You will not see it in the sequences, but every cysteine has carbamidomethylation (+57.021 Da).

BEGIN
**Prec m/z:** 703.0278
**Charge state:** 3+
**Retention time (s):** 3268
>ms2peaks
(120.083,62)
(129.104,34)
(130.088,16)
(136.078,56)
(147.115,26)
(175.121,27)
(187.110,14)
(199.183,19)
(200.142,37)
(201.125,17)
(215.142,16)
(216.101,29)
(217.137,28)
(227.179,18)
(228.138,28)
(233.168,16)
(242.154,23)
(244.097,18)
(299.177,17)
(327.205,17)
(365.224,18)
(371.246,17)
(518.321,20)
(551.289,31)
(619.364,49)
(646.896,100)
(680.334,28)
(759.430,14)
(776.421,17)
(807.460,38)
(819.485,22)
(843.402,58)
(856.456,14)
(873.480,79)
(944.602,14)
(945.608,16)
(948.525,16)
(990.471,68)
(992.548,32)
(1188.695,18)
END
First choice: KTLLSSENPFFYEGEFAK (confidence 90%)
PTMs: none
Monoisotopic mass: 2106.0310 Da
Precursor mass error: +14.5 ppm
Matched intensity: 55%
Bond coverage: 8 of 17
Fragment assignments:
120.08  immonium F
129.10  y1-H2O
130.09  y1-NH3
136.08  immonium Y
147.12  y1
199.18  int(LL-CO)
200.14  y2-H2O
201.13  y2-NH3
215.14  int(TL)
216.10  int(EN-CO)
227.18  int(LL)
244.10  int(EN)
365.22  y3
551.29  y5
680.33  y6
759.43  b7
843.40  y7
856.46  b8-NH3
873.48  b8
990.47  y8
Probable second peptide in the scan: FHYYEGYSLETVTFPVR, charge 3, m/z 703.35; its peaks: y1 175.12, y3 371.25, y5 619.36, y7 819.49, y8 948.53

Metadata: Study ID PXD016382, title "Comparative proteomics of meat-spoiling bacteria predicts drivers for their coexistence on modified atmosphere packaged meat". Experimental condition: material: bacterial cells; medium: meat simulation medium; time: exponential growth phase. Digested with trypsin. Setup: Q Exactive HF-X, HCD.